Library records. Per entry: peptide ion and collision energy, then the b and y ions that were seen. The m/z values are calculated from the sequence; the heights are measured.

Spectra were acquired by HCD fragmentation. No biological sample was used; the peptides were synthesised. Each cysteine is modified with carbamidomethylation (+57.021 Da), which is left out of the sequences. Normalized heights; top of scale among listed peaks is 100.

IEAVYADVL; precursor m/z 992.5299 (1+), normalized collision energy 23
314.17 [16] (b3+)
413.24 [31] (b4+)
576.30 [29] (b5+)
580.30 [32] (y5+)
647.34 [28] (b6+)
679.37 [7] (y6+)
762.37 [100] (b7+)
861.44 [99] (b8+)

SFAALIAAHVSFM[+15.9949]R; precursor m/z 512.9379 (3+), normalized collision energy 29
175.12 [5] (y1+)
235.11 [39] (b2+)
306.14 [17] (b3+)
377.18 [4] (b4+)
396.69 [7] (y6++)
432.21 [6] (y7++)
467.73 [14] (y8++)
469.22 [1] (y3+)
490.27 [2] (b5+)
524.27 [28] (y9++)
556.25 [9] (y4+)
580.82 [24] (y10++)
616.33 [41] (y11++)
651.85 [100] (y12++)
655.32 [7] (y5+)
725.39 [2] (y13++)
792.38 [11] (y6+)
863.42 [9] (y7+)
934.46 [11] (y8+)
1047.54 [2] (y9+)

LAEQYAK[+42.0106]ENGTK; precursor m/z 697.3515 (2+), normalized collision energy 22
147.11 [8] (y1+)
185.13 [33] (b2+)
248.16 [3] (y2+)
305.18 [13] (y3+)
314.17 [26] (b3+)
419.22 [23] (y4+)
442.23 [26] (b4+)
476.74 [3] (y8++)
540.77 [19] (y9++)
548.27 [36] (y5+)
605.29 [100] (b5+)
640.81 [19] (y11++)
676.33 [17] (b6+)
718.37 [52] (y6+)
789.41 [79] (y7+)
846.44 [16] (b7+)
952.47 [78] (y8+)
975.48 [4] (b8+)
1080.53 [33] (y9+)
1089.52 [3] (b9+)
1209.57 [23] (y10+)
1247.59 [3] (b11+)

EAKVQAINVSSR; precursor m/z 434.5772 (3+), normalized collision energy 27
175.12 [4] (y1+)
224.63 [1] (y4++)
262.15 [5] (y2+)
281.65 [1] (y5++)
314.18 [2] (b6++)
349.18 [39] (y3+)
448.25 [26] (y4+)
551.32 [2] (y10++)
556.31 [2] (b5+)
562.29 [100] (y5+)
564.31 [3] (b11++)
627.35 [23] (b6+)
675.38 [6] (y6+)
740.43 [3] (b7+)
746.42 [2] (y7+)
854.47 [2] (b8+)

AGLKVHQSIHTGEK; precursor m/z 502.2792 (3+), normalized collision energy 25
129.07 [11] (b2+)
147.11 [56] (y1+)
242.15 [10] (b3+)
276.16 [6] (y2+)
286.15 [17] (y5++)
303.69 [28] (b6++)
333.18 [12] (y3+)
342.69 [6] (y6++)
367.72 [93] (b7++)
370.24 [4] (b4+)
386.20 [8] (y7++)
411.24 [54] (b8++)
434.22 [33] (y4+)
450.23 [60] (y8++)
467.78 [21] (b9++)
469.31 [14] (b5+)
518.76 [42] (y9++)
536.31 [28] (b10++)
568.30 [58] (y10++)
571.28 [65] (y5+)
586.83 [14] (b11++)
606.37 [79] (b6+)
615.34 [11] (b12++)
632.34 [69] (y11++)
679.86 [100] (b13++)
684.37 [32] (y6+)
688.89 [62] (y12++)
717.40 [46] (y13++)
734.43 [7] (b7+)
771.40 [83] (y7+)
821.46 [4] (b8+)
899.46 [15] (y8+)
934.55 [8] (b9+)
1036.52 [3] (y9+)

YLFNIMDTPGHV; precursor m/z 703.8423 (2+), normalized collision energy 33
255.15 [24] (y2+)
277.15 [54] (b2+)
409.22 [100] (y4+)
424.22 [7] (b3+)
510.27 [30] (y5+)
625.29 [26] (y6+)
756.33 [55] (y7+)
869.42 [15] (y8+)
983.46 [17] (y9+)
1130.53 [32] (y10+)

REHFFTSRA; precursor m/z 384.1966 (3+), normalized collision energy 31
212.11 [18] (b3++)
246.16 [2] (y2+)
285.64 [5] (b4++)
286.15 [28] (b2+)
333.19 [12] (y3+)
423.21 [100] (b3+)
434.24 [62] (y4+)
570.28 [13] (b4+)
581.30 [59] (y5+)
728.37 [12] (y6+)

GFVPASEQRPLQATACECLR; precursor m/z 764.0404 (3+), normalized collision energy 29
175.12 [2] (y1+)
205.10 [15] (b2+)
304.17 [4] (b3+)
737.31 [3] (y5+)
737.87 [3] (y12++)
801.90 [9] (y13++)
808.34 [3] (y6+)
866.42 [4] (y14++)
909.39 [3] (y7+)
909.93 [27] (y15++)
945.45 [20] (y16++)
980.43 [3] (y8+)
993.98 [100] (y17++)
1043.51 [3] (y18++)
1318.62 [2] (y11+)

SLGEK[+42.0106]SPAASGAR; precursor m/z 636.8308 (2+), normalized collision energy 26
175.12 [3] (y1+)
201.12 [16] (b2+)
258.14 [14] (b3+)
303.18 [5] (y3+)
315.17 [2] (y7++)
387.19 [13] (b4+)
390.21 [12] (y4+)
443.74 [16] (y9++)
461.25 [8] (y5+)
508.26 [5] (y10++)
532.28 [3] (y6+)
536.77 [51] (y11++)
557.29 [14] (b5+)
593.31 [7] (y12++)
629.34 [100] (y7+)
644.33 [10] (b6+)
716.37 [95] (y8+)
812.41 [2] (b8+)
883.45 [3] (b9+)
886.47 [44] (y9+)
970.48 [2] (b10+)
1015.52 [6] (y10+)
1072.54 [37] (y11+)

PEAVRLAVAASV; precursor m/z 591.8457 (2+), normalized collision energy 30
118.09 [39] (y1+)
205.12 [100] (y2+)
227.10 [16] (b2+)
276.16 [7] (y3+)
369.22 [22] (b7++)
418.75 [42] (b8++)
454.27 [84] (b9++)
489.79 [50] (b10++)
533.31 [31] (b11++)
553.31 [6] (b5+)
666.39 [5] (b6+)
737.43 [20] (b7+)
836.50 [42] (b8+)
907.54 [48] (b9+)
956.59 [20] (y10+)
978.57 [76] (b10+)
1065.61 [21] (b11+)
1085.63 [12] (y11+)

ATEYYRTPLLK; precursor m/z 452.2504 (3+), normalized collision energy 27
147.11 [15] (y1+)
173.09 [14] (b2+)
260.20 [9] (y2+)
364.24 [1] (y6++)
445.78 [7] (y7++)
470.33 [3] (y4+)
527.31 [33] (y8++)
571.38 [1] (y5+)
591.83 [100] (y9++)
642.35 [64] (y10++)
727.48 [1] (y6+)
890.55 [3] (y7+)
1053.61 [2] (y8+)

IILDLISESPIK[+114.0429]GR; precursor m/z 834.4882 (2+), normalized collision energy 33
175.12 [2] (y1+)
227.18 [29] (b2+)
232.14 [7] (y2+)
340.26 [6] (b3+)
455.29 [46] (b4+)
474.28 [4] (y3+)
568.37 [20] (b5+)
681.45 [2] (b6+)
684.42 [23] (y5+)
721.40 [1] (y12++)
771.45 [32] (y6+)
900.49 [22] (y7+)
987.52 [100] (y8+)
1100.61 [47] (y9+)
1213.69 [15] (y10+)
1328.72 [18] (y11+)
1441.80 [16] (y12+)